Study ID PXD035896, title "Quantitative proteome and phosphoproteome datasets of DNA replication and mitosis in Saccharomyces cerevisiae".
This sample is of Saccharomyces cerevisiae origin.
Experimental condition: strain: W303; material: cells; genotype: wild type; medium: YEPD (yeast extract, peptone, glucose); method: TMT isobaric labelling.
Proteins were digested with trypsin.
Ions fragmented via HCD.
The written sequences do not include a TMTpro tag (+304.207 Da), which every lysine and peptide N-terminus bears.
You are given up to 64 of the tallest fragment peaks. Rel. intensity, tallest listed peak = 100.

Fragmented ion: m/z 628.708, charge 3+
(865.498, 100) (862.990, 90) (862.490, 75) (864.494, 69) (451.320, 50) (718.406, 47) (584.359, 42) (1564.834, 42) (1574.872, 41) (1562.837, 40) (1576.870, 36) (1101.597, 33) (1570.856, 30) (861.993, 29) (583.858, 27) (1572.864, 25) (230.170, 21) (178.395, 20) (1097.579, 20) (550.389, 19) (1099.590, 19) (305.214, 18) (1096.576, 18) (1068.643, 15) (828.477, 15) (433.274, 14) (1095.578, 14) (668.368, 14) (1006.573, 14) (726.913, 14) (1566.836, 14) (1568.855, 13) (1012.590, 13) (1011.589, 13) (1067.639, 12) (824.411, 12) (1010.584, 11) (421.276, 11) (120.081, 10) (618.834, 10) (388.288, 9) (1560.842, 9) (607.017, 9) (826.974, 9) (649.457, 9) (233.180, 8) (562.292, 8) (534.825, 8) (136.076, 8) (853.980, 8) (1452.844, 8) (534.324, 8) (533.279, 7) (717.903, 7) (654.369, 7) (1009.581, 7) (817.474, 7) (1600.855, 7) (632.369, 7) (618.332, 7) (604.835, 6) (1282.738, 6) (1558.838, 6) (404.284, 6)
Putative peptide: QGLDVPEGIVVK with a sodium ion in place of a proton (+21.982 Da); the site is not settled, strong
Protein match: Large ribosomal subunit protein uL6m (MRPL6, P32904)
Observed mass: 1883.102 Da
Fragment matches: tag ion (305.214), b1 (433.274), y1 (451.320), y7++ (534.324), y7++ iso1 (534.825), y2 (550.389), y8++ (583.858), y9-H2O++ (632.369), y3 (649.457), b4 (718.406), b5 (817.474), y7 (1067.639), y7 iso1 (1068.643)